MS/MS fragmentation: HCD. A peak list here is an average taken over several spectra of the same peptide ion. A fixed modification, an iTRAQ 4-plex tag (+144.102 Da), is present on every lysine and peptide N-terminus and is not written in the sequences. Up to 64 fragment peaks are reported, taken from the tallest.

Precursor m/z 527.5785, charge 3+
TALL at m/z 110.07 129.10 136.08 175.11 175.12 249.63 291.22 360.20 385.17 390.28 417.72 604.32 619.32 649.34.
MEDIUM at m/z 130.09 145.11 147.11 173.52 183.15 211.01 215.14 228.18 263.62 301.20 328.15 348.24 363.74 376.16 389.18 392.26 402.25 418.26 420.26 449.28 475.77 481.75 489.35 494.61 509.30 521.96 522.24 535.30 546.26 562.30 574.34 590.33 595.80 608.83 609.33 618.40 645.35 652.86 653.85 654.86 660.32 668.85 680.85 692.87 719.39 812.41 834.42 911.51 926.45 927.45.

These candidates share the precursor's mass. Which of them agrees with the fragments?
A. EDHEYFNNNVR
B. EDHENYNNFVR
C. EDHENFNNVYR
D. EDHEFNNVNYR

B, which is EDHENYNNFVR.

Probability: 99%
Fragment assignments: immonium H (110.07); immonium Y (136.08); cleaved tag (145.11); y1 (175.12); b3++ (263.62); b4++ (328.15); b5-H2O++ (376.16); b5++ (385.17); b2 (389.18); y4 (535.30); y5 (649.34); y6 (812.41); y7 (926.45); y7 M+1 (927.45)